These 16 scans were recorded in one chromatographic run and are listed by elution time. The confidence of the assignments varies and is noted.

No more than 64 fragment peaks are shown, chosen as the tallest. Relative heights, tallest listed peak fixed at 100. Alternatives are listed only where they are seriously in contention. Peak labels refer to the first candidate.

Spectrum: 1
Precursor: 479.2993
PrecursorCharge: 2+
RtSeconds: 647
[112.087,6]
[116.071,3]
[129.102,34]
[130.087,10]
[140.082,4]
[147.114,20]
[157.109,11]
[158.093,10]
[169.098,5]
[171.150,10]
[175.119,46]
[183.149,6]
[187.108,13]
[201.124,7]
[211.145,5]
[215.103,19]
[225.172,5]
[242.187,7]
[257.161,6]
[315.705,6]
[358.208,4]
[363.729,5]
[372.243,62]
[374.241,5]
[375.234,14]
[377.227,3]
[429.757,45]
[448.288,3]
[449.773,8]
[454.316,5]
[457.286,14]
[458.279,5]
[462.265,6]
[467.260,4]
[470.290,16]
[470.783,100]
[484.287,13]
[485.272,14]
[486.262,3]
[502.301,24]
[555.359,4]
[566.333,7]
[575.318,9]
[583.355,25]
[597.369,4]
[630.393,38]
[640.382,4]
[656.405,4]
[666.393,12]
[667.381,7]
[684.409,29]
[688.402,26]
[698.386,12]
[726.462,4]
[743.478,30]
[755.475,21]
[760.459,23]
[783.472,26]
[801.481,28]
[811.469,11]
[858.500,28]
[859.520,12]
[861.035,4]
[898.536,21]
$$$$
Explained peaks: 175.119 [y1], 375.234 [y3], 575.318 [y5], 688.402 [y6], 801.481 [y7], 454.316 [b4], 583.355 [b5], 684.409 [b6], 783.472 [b7], 157.109 [y1-H2O], 158.093 [y1-NH3], 257.161 [y2-NH3], 358.208 [y3-NH3], 486.262 [y4-H2O], 566.333 [b5-NH3], 666.393 [b6-H2O], 667.381 [b6-NH3], 555.359 [a5], 755.475 [a7], 470.290 [p-H2O^2], 470.783 [p-NH3^2], 112.087 [imm R-NH3]
Sequences that fit:
1) RIIAETVR	near certain

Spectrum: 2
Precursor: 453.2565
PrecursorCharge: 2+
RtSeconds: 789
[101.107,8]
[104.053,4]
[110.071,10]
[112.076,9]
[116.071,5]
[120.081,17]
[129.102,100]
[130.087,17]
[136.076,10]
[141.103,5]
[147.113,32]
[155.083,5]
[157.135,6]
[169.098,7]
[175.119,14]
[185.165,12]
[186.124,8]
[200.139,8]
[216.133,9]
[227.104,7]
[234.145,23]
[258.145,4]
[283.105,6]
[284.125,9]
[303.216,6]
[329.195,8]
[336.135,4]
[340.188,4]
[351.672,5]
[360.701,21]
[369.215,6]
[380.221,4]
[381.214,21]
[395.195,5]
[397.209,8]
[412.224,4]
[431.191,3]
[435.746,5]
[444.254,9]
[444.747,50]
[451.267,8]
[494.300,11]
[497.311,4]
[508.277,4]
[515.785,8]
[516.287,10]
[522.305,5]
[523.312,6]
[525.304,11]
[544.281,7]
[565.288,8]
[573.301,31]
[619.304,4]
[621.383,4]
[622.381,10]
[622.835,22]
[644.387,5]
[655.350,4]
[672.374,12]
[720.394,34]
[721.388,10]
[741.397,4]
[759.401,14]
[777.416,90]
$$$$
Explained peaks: 147.113 [y1], 234.145 [y2], 381.214 [y3], 494.300 [y4], 720.394 [y6], 360.701 [y6^2], 777.416 [y7], 186.124 [b2], 412.224 [b4], 525.304 [b5], 672.374 [b6], 759.401 [b7], 129.102 [y1-H2O], 130.087 [y1-NH3], 216.133 [y2-H2O], 169.098 [b2-NH3], 395.195 [b4-NH3], 508.277 [b5-NH3], 655.350 [b6-NH3], 741.397 [b7-H2O], 101.107 [a1], 497.311 [a5], 444.254 [p-H2O^2], 444.747 [p-NH3^2], 155.083 [int. GP], 227.104 [int. PE], 284.125 [int. GPE], 340.188 [int. PEI], 397.209 [int. GPEI], 120.081 [imm F]
Sequences that fit:
1) KGPEIFSK	very likely

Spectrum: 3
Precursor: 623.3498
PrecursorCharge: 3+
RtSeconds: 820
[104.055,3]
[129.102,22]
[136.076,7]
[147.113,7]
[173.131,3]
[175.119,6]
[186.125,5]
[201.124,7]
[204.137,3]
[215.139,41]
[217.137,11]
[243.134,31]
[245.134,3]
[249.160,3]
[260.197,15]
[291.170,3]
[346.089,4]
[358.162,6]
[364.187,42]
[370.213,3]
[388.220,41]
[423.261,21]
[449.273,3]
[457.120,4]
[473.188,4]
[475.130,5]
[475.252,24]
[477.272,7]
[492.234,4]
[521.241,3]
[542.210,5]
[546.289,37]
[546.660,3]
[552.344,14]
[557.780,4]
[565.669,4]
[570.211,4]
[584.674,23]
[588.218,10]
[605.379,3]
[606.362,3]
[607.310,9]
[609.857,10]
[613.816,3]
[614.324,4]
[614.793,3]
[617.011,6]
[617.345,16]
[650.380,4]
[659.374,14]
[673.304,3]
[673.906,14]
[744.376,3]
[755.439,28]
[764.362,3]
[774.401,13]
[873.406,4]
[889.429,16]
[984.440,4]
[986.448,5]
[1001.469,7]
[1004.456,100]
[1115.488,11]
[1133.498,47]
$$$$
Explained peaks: 175.119 [y1], 650.380 [y5], 552.344 [y9^2], 609.857 [y10^2], 673.906 [y11^2], 755.439 [y12^2], 546.660 [y13^3], 565.669 [y14^3], 584.674 [y15^3], 521.241 [b5], 764.362 [b7], 617.011 [p-H2O^3], 617.345 [p-NH3^3], 136.076 [imm Y]
Sequences that fit:
1) DGGKYKDIIARPQHLR with an M+1 precursor	very likely

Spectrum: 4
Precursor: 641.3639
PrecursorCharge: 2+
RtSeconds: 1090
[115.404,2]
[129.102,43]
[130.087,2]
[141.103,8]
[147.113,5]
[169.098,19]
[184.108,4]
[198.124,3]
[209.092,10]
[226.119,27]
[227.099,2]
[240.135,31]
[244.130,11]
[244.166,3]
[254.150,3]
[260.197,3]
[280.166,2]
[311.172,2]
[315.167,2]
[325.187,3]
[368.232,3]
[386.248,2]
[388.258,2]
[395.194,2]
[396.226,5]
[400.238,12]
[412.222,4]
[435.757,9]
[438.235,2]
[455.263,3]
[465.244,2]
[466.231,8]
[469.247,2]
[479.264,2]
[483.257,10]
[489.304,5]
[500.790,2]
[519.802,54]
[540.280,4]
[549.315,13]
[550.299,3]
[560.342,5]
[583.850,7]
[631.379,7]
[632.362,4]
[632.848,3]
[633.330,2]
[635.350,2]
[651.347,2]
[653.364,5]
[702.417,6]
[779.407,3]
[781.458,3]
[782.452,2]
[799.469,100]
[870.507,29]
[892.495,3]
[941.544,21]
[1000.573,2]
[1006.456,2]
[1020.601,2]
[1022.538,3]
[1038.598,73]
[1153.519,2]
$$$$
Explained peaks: 147.113 [y1], 260.197 [y2], 388.258 [y3], 489.304 [y4], 560.342 [y5], 631.379 [y6], 702.417 [y7], 799.469 [y8], 400.238 [y8^2], 870.507 [y9], 435.757 [y9^2], 941.544 [y10], 1038.598 [y11], 519.802 [y11^2], 583.850 [y12^2], 244.130 [b2], 412.222 [b4], 483.257 [b5], 651.347 [b7], 1022.538 [b11], 129.102 [y1-H2O], 130.087 [y1-NH3], 781.458 [y8-H2O], 226.119 [b2-H2O], 395.194 [b4-NH3], 465.244 [b5-H2O], 466.231 [b5-NH3], 455.263 [a5], 632.362 [p-H2O^2], 632.848 [p-NH3^2], 141.103 [int. PA-CO], 169.098 [int. PA], 240.135 [int. PAA], 311.172 [int. AAPA], 315.167 [int. AAAT], 368.232 [int. KPAA], 479.264 [int. PAAPAA], 540.280 [int. PAAATQ]
Sequences that fit:
1) DKPAAPAAATQLK	near certain

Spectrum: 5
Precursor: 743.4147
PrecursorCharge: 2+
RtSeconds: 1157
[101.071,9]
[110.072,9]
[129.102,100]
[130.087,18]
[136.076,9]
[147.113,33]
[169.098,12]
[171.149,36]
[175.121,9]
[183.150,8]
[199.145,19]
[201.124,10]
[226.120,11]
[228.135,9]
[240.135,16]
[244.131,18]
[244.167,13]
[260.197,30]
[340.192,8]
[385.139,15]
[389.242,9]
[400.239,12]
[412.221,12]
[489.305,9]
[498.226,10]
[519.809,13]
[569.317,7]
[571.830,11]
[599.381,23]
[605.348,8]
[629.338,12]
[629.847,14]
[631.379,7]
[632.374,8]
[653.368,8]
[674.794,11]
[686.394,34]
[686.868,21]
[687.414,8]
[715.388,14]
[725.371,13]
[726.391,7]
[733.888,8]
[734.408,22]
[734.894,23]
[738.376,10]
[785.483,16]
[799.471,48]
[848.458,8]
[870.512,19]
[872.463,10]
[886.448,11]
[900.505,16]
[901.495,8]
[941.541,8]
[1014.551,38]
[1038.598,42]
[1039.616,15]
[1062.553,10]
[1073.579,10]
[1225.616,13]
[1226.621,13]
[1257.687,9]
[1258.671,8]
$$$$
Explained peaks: 147.113 [y1], 260.197 [y2], 389.242 [y3], 599.381 [y5], 785.483 [y7], 900.505 [y8], 1014.551 [y9], 571.830 [y10^2], 1257.687 [y11], 629.338 [y11^2], 228.135 [b2], 886.448 [b8], 1225.616 [b11], 129.102 [y1-H2O], 130.087 [y1-NH3], 733.888 [p-H2O^2], 1226.621 [b11 isotope]
Sequences that fit:
1) INDKNDVSPLEIK with an M+1 precursor	very likely

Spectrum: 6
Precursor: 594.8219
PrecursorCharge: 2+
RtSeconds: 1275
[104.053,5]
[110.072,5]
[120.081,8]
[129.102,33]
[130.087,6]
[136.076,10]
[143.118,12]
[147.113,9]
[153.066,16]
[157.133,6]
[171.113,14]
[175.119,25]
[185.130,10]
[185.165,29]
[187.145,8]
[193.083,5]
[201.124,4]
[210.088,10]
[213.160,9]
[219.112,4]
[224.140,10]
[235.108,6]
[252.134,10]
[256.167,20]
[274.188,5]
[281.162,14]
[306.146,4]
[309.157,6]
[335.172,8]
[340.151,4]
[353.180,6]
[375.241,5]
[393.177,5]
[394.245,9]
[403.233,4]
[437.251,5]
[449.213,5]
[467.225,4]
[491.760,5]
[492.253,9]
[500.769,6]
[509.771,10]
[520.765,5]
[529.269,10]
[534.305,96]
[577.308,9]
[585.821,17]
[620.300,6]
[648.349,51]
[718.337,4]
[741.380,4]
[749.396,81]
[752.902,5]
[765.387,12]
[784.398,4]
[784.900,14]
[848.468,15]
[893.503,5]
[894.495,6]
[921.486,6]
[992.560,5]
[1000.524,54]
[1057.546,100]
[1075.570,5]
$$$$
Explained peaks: 175.119 [y1], 274.188 [y2], 437.251 [y3], 534.305 [y4], 648.349 [y5], 749.396 [y6], 848.468 [y7], 509.771 [y9^2], 171.113 [b2], 1000.524 [y9-H2O], 500.769 [y9-H2O^2], 1057.546 [y10-H2O], 143.118 [a2], 256.167 [a3], 585.821 [p-H2O^2], 201.124 [int. VT], 136.076 [imm Y]
Sequences that fit:
1) LGP[Oxidation]GVTNPYVR	toss-up

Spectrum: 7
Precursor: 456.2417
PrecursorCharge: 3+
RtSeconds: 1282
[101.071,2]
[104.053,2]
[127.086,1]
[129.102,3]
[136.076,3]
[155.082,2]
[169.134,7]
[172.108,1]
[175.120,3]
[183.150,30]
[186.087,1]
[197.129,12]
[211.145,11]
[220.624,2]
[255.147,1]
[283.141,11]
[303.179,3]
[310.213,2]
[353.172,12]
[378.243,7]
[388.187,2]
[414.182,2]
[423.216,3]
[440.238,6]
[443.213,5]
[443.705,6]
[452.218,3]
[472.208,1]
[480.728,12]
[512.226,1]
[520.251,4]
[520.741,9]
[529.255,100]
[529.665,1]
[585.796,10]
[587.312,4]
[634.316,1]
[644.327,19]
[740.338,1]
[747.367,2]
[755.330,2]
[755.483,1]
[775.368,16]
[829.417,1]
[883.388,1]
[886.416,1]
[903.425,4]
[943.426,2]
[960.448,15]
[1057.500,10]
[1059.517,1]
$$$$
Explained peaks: 175.120 [y1], 303.179 [y2], 440.238 [y3], 220.624 [y3^2], 587.312 [y4], 644.327 [y5], 775.368 [y6], 388.187 [y6^2], 903.425 [y7], 452.218 [y7^2], 960.448 [y8], 480.728 [y8^2], 1057.500 [y9], 529.255 [y9^2], 353.172 [y9^3], 585.796 [y10^2], 634.316 [y11^2], 197.129 [b2], 310.213 [b3], 423.216 [y3-NH3], 443.705 [y7-NH3^2], 943.426 [y8-NH3], 520.741 [y9-NH3^2], 169.134 [a2], 127.086 [int. PG-CO], 155.082 [int. PG], 183.150 [int. PL-CO], 186.087 [int. GQ], 211.145 [int. PL], 283.141 [int. PGQ], 414.182 [int. PGQM], 101.071 [imm Q], 104.053 [imm M]
Sequences that fit:
1) VPLPGQMGFHQR	near certain

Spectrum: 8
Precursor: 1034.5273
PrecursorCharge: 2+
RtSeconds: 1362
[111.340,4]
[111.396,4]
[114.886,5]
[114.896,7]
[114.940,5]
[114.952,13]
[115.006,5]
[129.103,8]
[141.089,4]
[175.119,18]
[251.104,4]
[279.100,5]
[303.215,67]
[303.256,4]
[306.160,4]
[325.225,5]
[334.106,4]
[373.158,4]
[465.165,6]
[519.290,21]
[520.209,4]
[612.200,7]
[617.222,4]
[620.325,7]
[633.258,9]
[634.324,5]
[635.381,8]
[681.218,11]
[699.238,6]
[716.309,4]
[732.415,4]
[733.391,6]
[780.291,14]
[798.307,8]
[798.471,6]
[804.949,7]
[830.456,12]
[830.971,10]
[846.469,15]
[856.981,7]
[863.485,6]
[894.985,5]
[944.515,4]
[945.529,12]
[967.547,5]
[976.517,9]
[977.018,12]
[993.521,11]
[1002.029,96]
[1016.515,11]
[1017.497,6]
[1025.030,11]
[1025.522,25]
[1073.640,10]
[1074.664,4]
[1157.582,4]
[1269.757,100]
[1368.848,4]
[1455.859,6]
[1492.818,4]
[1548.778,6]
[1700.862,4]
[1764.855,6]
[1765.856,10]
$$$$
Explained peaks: 175.119 [y1], 303.215 [y2], 519.290 [y4], 634.324 [y5], 733.391 [y6], 846.469 [y7], 945.529 [y8], 1073.640 [y9], 1269.757 [y11], 635.381 [y11^2], 1368.848 [y12], 1455.859 [y13], 830.456 [y15^2], 894.985 [y16^2], 976.517 [y17^2], 279.100 [b2], 465.165 [b4], 612.200 [b5], 699.238 [b6], 798.307 [b7], 1548.778 [b14], 1764.855 [b16], 944.515 [y17-CH4SO^2], 681.218 [b6-H2O], 780.291 [b7-H2O], 251.104 [a2], 1002.029 [p-CH4SO^2], 1025.030 [p-H2O^2], 1025.522 [p-NH3^2], 325.225 [int. PVK], 334.106 [int. EGM[Oxidation]], 977.018 [y17^2 isotope], 1765.856 [b16 isotope]
Sequences that fit:
1) DYEGM[Oxidation]SVPVKVIVDTDKR with an M+1 precursor	near certain

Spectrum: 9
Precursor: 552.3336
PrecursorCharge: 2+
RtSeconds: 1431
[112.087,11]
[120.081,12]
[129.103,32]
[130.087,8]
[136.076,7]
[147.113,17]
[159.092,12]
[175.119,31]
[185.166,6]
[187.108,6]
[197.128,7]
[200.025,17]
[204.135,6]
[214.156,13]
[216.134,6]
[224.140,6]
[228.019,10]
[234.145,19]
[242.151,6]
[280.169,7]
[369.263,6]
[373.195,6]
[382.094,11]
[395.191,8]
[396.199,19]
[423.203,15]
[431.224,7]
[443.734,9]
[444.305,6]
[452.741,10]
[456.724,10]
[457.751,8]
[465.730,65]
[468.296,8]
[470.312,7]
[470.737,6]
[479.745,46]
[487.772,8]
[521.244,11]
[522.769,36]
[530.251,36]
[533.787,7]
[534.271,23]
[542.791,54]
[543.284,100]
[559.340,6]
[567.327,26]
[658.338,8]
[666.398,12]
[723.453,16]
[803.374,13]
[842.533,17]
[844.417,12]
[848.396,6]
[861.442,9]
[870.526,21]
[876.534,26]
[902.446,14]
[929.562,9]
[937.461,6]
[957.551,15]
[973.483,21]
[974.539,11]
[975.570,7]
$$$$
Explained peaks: 147.113 [y1], 234.145 [y2], 369.263 [b3], 723.453 [b7], 870.526 [b8], 957.551 [b9], 129.103 [y1-H2O], 130.087 [y1-NH3], 216.134 [y2-H2O], 185.166 [a2], 842.533 [a8], 929.562 [a9], 112.087 [imm R-NH3], 120.081 [imm F]
Sequences that fit:
1) IVRLPSGFSK	likely

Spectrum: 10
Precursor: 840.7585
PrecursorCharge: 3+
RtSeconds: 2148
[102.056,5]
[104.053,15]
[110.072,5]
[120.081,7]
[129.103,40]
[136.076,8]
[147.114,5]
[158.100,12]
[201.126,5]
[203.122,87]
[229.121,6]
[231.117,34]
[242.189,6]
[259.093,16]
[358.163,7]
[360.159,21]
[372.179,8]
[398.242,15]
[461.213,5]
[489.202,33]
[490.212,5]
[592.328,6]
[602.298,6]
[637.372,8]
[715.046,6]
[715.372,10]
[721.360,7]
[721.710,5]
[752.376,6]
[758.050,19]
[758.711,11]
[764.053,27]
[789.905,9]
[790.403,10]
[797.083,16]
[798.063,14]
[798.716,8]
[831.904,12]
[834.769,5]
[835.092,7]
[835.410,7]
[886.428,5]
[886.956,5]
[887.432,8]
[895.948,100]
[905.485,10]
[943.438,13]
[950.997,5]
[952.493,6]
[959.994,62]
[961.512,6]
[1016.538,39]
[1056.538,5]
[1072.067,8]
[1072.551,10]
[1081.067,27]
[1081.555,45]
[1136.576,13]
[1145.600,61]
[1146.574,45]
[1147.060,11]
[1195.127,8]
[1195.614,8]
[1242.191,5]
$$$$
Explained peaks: -
Sequences that fit: no peptide assigned

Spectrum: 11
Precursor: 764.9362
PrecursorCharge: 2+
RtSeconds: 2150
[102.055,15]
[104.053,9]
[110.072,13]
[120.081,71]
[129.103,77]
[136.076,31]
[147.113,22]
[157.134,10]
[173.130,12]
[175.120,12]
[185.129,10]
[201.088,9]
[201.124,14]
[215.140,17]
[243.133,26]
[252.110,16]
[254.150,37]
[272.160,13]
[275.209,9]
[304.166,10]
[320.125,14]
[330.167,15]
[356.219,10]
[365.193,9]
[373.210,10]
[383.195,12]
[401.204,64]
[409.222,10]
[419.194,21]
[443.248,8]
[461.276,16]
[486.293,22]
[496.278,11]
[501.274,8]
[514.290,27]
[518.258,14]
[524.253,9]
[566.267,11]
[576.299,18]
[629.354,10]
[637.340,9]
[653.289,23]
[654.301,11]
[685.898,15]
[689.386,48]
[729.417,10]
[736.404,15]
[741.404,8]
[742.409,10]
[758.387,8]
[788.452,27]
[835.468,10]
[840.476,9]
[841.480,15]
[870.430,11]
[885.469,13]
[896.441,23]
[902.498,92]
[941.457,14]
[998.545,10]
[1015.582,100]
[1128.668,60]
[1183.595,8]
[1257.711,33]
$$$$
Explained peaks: 147.113 [y1], 275.209 [y2], 461.276 [y4], 576.299 [y5], 689.386 [y6], 788.452 [y7], 902.498 [y8], 1015.582 [y9], 1128.668 [y10], 1257.711 [y11], 629.354 [y11^2], 685.898 [y12^2], 729.417 [y13^2], 272.160 [b3], 401.204 [b4], 514.290 [b5], 840.476 [b8], 129.103 [y1-H2O], 885.469 [y8-NH3], 998.545 [y9-NH3], 254.150 [b3-H2O], 383.195 [b4-H2O], 496.278 [b5-H2O], 373.210 [a4], 486.293 [a5], 173.130 [int. SL-CO], 201.124 [int. SL], 215.140 [int. LE-CO], 243.133 [int. LE], 330.167 [int. SLE], 356.219 [int. LEI], 443.248 [int. SLEI], 102.055 [imm E]
Sequences that fit:
1) ASLEILNVLDN[Deamidated]AKK	very likely

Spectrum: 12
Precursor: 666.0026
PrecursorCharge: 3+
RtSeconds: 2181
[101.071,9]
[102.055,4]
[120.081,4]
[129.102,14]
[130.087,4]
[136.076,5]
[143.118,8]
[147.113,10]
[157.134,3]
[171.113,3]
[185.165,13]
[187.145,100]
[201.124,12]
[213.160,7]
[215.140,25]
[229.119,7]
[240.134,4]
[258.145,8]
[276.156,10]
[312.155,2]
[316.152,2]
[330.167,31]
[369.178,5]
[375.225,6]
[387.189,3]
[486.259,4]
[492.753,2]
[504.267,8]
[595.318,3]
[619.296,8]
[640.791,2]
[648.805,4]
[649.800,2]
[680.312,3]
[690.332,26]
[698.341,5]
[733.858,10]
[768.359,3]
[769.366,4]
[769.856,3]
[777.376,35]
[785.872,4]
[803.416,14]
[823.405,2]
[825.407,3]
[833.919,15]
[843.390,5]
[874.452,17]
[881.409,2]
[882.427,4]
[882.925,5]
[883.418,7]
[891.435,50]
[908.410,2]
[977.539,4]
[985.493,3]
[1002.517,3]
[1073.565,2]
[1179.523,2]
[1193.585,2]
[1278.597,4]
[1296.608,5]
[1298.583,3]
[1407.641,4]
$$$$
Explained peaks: -
Sequences that fit: none found

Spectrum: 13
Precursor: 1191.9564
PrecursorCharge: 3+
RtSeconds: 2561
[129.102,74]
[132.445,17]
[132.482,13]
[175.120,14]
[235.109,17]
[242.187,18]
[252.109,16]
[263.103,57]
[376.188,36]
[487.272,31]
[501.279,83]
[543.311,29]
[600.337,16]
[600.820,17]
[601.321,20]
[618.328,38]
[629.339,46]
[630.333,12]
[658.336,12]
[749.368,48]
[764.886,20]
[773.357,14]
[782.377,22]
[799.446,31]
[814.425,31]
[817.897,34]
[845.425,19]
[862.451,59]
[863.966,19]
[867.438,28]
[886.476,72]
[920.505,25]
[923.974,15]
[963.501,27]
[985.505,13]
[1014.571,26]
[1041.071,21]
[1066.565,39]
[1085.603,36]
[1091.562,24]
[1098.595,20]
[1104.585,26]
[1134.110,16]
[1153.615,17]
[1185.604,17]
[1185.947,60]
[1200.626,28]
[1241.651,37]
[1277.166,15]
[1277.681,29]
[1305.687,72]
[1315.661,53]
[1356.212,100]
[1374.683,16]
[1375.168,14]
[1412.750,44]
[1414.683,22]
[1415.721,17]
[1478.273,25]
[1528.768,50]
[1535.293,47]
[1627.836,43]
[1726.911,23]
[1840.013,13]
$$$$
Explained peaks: 175.120 [y1], 501.279 [y4], 629.339 [y5], 799.446 [y7], 886.476 [y8], 1014.571 [y9], 1085.603 [y10], 543.311 [y10^2], 1200.626 [y11], 600.820 [y11^2], 1315.661 [y12], 658.336 [y12^2], 1528.768 [y14], 764.886 [y14^2], 1627.836 [y15], 814.425 [y15^2], 1726.911 [y16], 863.966 [y16^2], 1840.013 [y17], 920.505 [y17^2], 1041.071 [y20^2], 1098.595 [y21^2], 1134.110 [y22^2], 1241.651 [y24^2], 1277.166 [y25^2], 1305.687 [y26^2], 1356.212 [y27^2], 1412.750 [y28^2], 1478.273 [y29^2], 1535.293 [y30^2], 1066.565 [y31^3], 263.103 [b2], 376.188 [b3], 618.328 [b5], 749.368 [b6], 862.451 [b7], 963.501 [b8], 1091.562 [b10], 782.377 [b15^2], 817.897 [b16^2], 867.438 [b17^2], 923.974 [b18^2], 845.425 [b7-NH3], 235.109 [a2], 1185.604 [p-H2O^3], 1185.947 [p-NH3^3], 242.187 [int. IK], 487.272 [int. IKNM], 601.321 [y11^2 isotope]
Sequences that fit:
1) DFIKNMITGASQADAAVLVVNVDDAKSGIQPQTR with an M+1 precursor	near certain

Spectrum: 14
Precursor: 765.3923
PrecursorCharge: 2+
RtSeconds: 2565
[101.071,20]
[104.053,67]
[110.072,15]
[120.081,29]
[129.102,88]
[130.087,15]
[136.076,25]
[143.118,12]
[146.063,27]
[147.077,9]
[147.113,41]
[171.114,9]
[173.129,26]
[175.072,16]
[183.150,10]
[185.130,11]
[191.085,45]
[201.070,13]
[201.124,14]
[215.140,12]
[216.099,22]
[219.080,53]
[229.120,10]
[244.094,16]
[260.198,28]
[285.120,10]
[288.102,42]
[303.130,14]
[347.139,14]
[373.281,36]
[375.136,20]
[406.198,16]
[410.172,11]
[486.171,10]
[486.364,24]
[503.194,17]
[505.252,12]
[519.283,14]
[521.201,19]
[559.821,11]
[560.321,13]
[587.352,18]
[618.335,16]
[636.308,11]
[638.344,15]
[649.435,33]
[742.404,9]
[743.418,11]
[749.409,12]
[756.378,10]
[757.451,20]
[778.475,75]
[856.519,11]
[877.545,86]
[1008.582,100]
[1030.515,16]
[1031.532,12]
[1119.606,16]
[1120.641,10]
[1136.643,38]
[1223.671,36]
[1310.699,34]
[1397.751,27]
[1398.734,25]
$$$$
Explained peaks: 147.113 [y1], 260.198 [y2], 373.281 [y3], 486.364 [y4], 649.435 [y5], 778.475 [y6], 877.545 [y7], 1008.582 [y8], 1136.643 [y9], 1223.671 [y10], 1310.699 [y11], 1397.751 [y12], 219.080 [b2], 521.201 [b5], 129.102 [y1-H2O], 130.087 [y1-NH3], 1119.606 [y9-NH3], 559.821 [y9-H2O^2], 201.070 [b2-H2O], 288.102 [b3-H2O], 375.136 [b4-H2O], 503.194 [b5-H2O], 191.085 [a2], 756.378 [p-NH3^2], 147.077 [int. SS-CO], 175.072 [int. SS], 201.124 [int. VE-CO], 216.099 [int. SQ], 229.120 [int. VE], 285.120 [int. SSQ-H2O], 303.130 [int. SSQ], 347.139 [int. SQM], 406.198 [int. EYL], 519.283 [int. EYLL], 101.071 [imm Q], 104.053 [imm M], 136.076 [imm Y], 560.321 [y9-H2O^2 isotope]
Sequences that fit:
1) MSSSQMVEYLLLK with an M+1 precursor	near certain

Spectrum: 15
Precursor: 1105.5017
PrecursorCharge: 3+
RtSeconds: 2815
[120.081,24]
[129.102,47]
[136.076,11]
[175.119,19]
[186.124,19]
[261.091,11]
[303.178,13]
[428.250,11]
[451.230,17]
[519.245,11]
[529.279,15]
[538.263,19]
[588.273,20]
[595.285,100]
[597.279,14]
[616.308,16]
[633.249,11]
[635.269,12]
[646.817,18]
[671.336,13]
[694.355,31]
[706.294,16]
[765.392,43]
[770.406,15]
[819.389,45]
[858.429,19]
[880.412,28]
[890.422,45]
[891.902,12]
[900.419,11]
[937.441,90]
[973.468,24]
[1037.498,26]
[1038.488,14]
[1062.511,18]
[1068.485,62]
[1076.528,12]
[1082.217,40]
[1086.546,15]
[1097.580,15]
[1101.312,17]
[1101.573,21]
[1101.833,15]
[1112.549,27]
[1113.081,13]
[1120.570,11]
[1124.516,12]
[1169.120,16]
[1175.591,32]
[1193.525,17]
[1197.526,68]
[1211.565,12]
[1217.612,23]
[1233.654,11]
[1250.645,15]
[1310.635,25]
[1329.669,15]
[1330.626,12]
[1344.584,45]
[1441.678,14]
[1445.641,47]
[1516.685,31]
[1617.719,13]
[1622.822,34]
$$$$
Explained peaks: 175.119 [y1], 451.230 [y3], 538.263 [y4], 595.285 [y5], 880.412 [y16^2], 1193.525 [y11-H2O], 120.081 [imm F]
Sequences that fit:
1) KNMMN[Deamidated]AIAFSSVMEQTATFEMGDAIGSFER	long shot
2) KN[Deamidated]MMNAIAFSSVMEQTATFEMGDAIGSFER	long shot
3) KNMMNAIAFSSVMEQ[Deamidated]TATFEMGDAIGSFER	long shot

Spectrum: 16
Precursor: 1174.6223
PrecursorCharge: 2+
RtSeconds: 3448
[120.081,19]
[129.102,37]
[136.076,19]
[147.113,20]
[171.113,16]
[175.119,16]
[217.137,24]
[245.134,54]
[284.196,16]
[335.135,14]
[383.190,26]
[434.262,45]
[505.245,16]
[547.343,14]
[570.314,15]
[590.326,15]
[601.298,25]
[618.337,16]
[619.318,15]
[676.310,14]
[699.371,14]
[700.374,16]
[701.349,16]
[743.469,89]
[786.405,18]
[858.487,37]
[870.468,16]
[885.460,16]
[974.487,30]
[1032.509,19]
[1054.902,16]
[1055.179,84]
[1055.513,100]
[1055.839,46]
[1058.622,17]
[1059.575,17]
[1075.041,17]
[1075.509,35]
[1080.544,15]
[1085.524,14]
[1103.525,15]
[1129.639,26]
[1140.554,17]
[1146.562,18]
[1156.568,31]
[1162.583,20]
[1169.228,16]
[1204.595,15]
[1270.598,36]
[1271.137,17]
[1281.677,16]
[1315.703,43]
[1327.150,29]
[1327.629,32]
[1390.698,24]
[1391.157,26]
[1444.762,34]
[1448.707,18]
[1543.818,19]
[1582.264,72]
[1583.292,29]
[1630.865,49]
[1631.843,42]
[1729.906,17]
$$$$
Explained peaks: 147.113 [y1], 434.262 [y4], 547.343 [y5], 743.469 [y7], 858.487 [y8], 1058.622 [y10], 1129.639 [y11], 1315.703 [y13], 1444.762 [y14], 1543.818 [y15], 1630.865 [y16], 1729.906 [y17], 171.113 [b2], 284.196 [b3], 619.318 [b6], 129.102 [y1-H2O], 1080.544 [y21-H2O^2], 601.298 [b6-H2O], 700.374 [b7-H2O], 701.349 [b7-NH3], 136.076 [imm Y]
Sequences that fit:
1) AVIN[Deamidated]GYVSVEGEASIDPVISLSK	very likely

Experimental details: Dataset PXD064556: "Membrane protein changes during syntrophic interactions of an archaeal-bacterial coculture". Organisms in this study: Nitratidesulfovibrio vulgaris str. Hildenborough and Methanococcus maripaludis S2. Sample conditions: treatment: monoculture; material: whole cells; medium: CCMA medium, anaerobic, 37 °C; time: stationary phase. The sample was digested using trypsin. MS2 spectra: HCD, acquired on Orbitrap Exploris 480.